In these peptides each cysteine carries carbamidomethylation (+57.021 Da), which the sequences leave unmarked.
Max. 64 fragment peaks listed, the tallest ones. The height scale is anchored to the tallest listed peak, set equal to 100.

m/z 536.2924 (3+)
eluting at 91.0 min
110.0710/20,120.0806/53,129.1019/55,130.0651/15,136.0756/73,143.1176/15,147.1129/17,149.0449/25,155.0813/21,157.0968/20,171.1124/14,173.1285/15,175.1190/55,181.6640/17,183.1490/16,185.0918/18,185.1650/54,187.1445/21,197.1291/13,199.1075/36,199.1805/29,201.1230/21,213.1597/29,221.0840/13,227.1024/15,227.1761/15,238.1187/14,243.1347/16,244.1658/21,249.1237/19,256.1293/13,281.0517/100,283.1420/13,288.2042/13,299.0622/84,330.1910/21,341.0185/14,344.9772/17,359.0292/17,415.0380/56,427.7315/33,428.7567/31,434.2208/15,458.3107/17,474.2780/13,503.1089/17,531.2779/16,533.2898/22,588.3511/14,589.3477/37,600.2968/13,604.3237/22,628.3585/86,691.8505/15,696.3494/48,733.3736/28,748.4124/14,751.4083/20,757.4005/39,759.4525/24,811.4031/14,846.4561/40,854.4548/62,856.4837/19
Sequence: IVTPSPGTPEGPWLR - high
Mods: none
Molecular formula: C74H115N19O21
Calculated mass: 1605.8515 Da
Precursor mass error: +2.4 ppm
Explained intensity: 23%
Bonds covered: 7 of 14
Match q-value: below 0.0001
Protein match: Long-chain-fatty-acid--AMP ligase FadD28 (fadD28, P9WQ59)
Organism: Mycobacterium tuberculosis
Measured neutral mass: 1605.855 Da
Order taken from the database: I1-V2, T3-T8, G11-P12
Assigned peaks:
ion	m/z
y5+	628.3585
y7+	854.4548
y1+	175.1190
a2+	185.1650
y6+	757.4005
y7++	427.7315
b2+	213.1597
PGT-H2O internal	238.1187
PGT internal	256.1293
y2+	288.2042
y3+	474.2780

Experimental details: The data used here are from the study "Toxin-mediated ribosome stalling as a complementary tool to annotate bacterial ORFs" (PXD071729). Derived from Mycobacterium tuberculosis H37Rv. Enzyme used for proteolysis: trypsin. Acquisition instrument: Orbitrap Eclipse.